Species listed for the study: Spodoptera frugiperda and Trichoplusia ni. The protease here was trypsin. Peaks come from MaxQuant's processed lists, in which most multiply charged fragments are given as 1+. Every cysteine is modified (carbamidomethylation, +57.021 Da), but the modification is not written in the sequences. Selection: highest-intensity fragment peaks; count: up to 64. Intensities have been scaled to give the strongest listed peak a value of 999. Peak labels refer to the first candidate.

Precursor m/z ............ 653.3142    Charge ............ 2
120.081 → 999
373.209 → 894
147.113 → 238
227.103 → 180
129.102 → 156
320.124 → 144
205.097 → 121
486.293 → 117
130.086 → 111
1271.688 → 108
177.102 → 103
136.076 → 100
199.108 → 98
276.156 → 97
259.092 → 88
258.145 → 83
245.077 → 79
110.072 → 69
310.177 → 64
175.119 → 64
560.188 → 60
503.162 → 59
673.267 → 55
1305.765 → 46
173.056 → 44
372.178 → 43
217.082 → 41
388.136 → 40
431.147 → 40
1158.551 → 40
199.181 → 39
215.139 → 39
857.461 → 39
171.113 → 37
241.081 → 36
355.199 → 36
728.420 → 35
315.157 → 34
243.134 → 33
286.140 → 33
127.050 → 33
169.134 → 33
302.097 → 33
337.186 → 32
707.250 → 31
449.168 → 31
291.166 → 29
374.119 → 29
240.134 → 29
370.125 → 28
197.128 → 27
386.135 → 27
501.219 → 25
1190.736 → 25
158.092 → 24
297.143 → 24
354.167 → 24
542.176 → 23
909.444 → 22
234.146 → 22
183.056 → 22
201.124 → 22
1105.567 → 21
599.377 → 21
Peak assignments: 147.11 y1, 276.16 y2, 373.21 y3, 486.29 y4, 599.38 y5, 728.42 y6, 857.46 y7, 1158.55 y10, 205.10 b2, 320.12 b3, 449.17 b4, 707.25 b6, 129.10 y1-H2O, 130.09 y1-NH3, 258.15 y2-H2O, 355.20 y3-H2O, 177.10 a2, 173.06 internal GD, 199.11 internal PE-CO, 215.14 internal EI-CO, 217.08 internal DE-CO, 227.10 internal PE, 241.08 internal EE-H2O, 243.13 internal EI, 245.08 internal DE, 259.09 internal EE, 302.10 internal GDE, 354.17 internal EEI-H2O, 370.13 internal EEE-H2O, 372.18 internal EEI, 374.12 internal DEE, 388.14 internal EEE, 501.22 internal EEEI, 503.16 internal DEEE, 120.08 Imm-F
Best candidate: FGDEEEIIPEK
Est. probability: 0.99
Alternatives: none found
Elemental formula: C58H88N12O22
Explained intensity: 78%
Bonds covered: 10 of 10
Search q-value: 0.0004
From protein: Splicing factor 45 (LOC118279090, A0A9R0ERX5)
Location: 137-147
Protein's organism: Spodoptera frugiperda
Observed mass: 1304.614 Da
Order taken from the database: none